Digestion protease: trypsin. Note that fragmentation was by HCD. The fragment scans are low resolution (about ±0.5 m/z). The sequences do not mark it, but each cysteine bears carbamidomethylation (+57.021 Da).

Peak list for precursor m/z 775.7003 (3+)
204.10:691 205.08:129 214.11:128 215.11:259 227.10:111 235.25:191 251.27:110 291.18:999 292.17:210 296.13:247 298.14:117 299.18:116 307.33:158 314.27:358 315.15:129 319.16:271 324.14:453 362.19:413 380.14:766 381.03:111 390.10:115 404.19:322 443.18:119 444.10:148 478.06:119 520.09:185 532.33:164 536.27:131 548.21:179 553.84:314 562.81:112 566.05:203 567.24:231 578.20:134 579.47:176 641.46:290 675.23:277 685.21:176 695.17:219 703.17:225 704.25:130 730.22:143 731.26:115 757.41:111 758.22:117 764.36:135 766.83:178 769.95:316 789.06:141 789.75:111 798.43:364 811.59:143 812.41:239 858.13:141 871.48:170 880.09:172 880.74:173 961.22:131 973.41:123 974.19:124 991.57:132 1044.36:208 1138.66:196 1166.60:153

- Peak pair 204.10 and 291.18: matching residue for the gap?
  The difference is 87.08, which corresponds to serine (S), residue mass 87.03.

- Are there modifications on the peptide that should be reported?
  No modifications to list.

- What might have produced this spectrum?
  {"ELHWHPNTHEWQYYISGK": "99%"}

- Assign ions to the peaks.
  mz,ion
204.10,y2+
215.11,a2+
291.18,y3+
362.19,b3-H2O+
380.14,b3+
381.03,b3+ M+1
404.19,y4+
548.21,b4-H2O+
567.24,y5+
641.46,b10++ or b14+++
675.23,a5+
730.22,y6+
769.95,p-H2O+++
798.43,b12++
973.41,y15++
1044.36,y8+

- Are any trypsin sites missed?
  Zero missed sites.

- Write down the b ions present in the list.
  b3 and b12.